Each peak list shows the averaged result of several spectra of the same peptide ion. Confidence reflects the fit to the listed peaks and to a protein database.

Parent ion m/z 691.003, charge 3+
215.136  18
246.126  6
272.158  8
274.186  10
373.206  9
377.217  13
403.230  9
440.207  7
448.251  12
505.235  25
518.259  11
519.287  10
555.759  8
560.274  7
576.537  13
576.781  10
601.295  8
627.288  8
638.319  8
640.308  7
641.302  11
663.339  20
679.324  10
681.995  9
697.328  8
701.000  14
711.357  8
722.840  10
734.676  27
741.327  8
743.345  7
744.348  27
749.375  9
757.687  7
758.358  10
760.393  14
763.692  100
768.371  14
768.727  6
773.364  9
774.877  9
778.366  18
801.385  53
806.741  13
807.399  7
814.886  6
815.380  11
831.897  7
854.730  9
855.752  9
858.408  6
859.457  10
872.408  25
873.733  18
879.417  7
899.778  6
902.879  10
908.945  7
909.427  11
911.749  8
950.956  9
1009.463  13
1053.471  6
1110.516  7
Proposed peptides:
#1 GLLSSDQGLFSSTDGSAATTR	high
Modified residues: none; Monoisotopic mass: 2069.9865 Da; Explained intensity: 16%; Bonds covered: 10 of 20
Peak annotations:
y3: 377.217
y9 2+: 440.207
y4: 448.251
y5: 519.287
y7: 663.339
b8-NH3: 741.327
b8: 758.358
y8: 778.366
y16 2+: 807.399
y9: 879.417
y19 2+: 950.956
y11: 1053.471

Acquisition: The material is from Zea mays. Note that fragmentation was by CID.